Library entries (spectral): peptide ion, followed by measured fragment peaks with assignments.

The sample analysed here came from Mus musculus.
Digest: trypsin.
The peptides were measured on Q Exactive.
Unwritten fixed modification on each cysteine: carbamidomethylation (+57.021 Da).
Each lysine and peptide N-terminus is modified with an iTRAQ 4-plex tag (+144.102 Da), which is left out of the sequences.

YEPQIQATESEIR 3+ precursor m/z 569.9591
101.07|13.1 = imm(Q)
104.05|8.7
145.11|22.0 = intact tag
175.12|26.2 = y_1
217.08|7.2 = internal ES
226.12|12.7 = internal PQ
244.63|7.6
258.19|9.2
271.18|9.6 = y_2-17
274.15|20.0
288.20|40.1 = y_2
291.21|54.2
308.17|14.7 = b_1
387.24|19.8
404.30|46.5
409.22|7.4 = a_2
437.21|78.8 = b_2
454.28|14.2
504.28|36.2 = y_4
519.33|15.1
534.27|16.0 = b_3
550.30|20.9
551.30|47.9
615.31|7.1 = y_5-18
620.37|9.6
633.33|33.3
634.34|35.0 = a_4
651.35|12.0
662.33|100.0 = b_4
734.37|37.6 = y_6
768.44|9.5
775.41|12.7 = b_5
787.40|9.8 = y_7-18
805.41|61.8 = y_7
881.52|13.9
897.41|8.1
898.42|13.2
916.44|21.0 = y_8-17
933.46|23.1 = y_8
994.61|8.1
Conf.: 0.99

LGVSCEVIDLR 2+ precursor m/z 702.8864
120.08|4.3
136.08|3.2
145.11|13.5 = intact tag
158.09|4.1 = y_1-17
175.12|21.1 = y_1
201.12|2.8 = internal EV-28
229.12|2.5 = internal EV
230.20|5.1 = a_1
258.19|7.7 = b_1
271.18|6.2 = y_2-17
288.20|100.0 = y_2
291.21|3.5
315.21|6.4 = b_2
377.11|4.3 = internal SCE
386.20|2.3 = y_3-17
386.29|15.0 = a_3
403.23|2.8 = y_3
414.28|13.4 = b_3
445.29|2.3
476.18|4.2 = internal VSCE
483.31|4.2 = b_4-18
501.32|4.6 = b_4
572.32|2.7
615.38|5.5 = y_5
627.32|2.9
645.33|2.4
661.35|3.1 = b_5
671.38|2.8
744.43|2.2 = y_6
758.42|2.9
762.40|3.6 = a_6
790.39|16.3 = b_6
861.46|2.6 = a_7
889.46|9.5 = b_7
904.46|4.6 = y_7
991.49|19.0 = y_8
1090.56|3.6 = y_9
1117.57|8.3 = b_9
1147.58|23.5 = y_10
1260.66|28.5
Conf.: 0.99

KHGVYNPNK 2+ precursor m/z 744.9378
142.94|7.0
145.11|12.5 = intact tag
164.92|29.9
195.09|4.5 = internal HG
284.87|4.8
291.21|26.8 = y_1
319.42|4.2
396.27|4.9
405.26|8.6 = y_2
416.23|4.6
454.28|14.0
494.28|10.9 = b_6^2
497.58|4.5
502.31|56.8 = y_3
539.58|4.5
554.37|7.8 = b_2
571.26|5.1
599.13|11.2
611.39|4.9 = b_3
616.36|11.0 = y_4
659.10|5.1
673.39|5.3
680.42|8.0
681.42|100.0
682.46|6.7 = a_4
710.46|12.8 = b_4
730.10|4.6
736.42|6.2 = parent-17^2
779.42|12.6 = y_5
844.46|5.3
845.53|8.3
851.01|5.1
935.51|12.7 = y_7
987.56|26.6 = b_6
1072.56|10.6 = y_8
1074.86|4.7
1199.65|8.1
1327.74|8.1
1344.76|15.2
1345.76|15.2
Conf.: 0.99

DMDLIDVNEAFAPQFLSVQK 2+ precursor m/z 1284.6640
138.05|3.9
145.11|3.6 = intact tag
175.12|2.5
188.15|3.4
226.12|14.6 = internal PQ
228.18|2.4
244.09|2.5 = internal NE
260.14|13.1 = b_1
291.21|14.7 = y_1
315.13|3.1 = internal NEA
321.11|2.6
346.18|2.5
363.18|3.6 = a_2
373.19|12.1 = internal PQF
391.18|8.3 = b_2
401.26|5.7 = y_2-18
402.25|11.7 = y_2-17
408.20|2.9
419.27|11.2 = y_2
444.22|3.1 = internal FAPQ
486.27|4.8 = internal PQFL
505.23|2.3
506.20|100.0 = b_3
518.34|9.3 = y_3
528.33|2.3
556.32|4.9
591.29|8.0 = a_4
605.37|15.1 = y_4
619.29|43.1 = b_4
669.41|2.8
704.38|2.6 = a_5
718.46|7.1 = y_5
732.37|11.8 = b_5
847.40|39.7 = b_6
865.53|6.6 = y_6
946.46|4.7 = b_7
1060.51|3.9 = b_8
1090.64|14.2 = y_8
1161.68|3.3 = y_9
1189.55|2.4 = b_9
Conf.: 0.99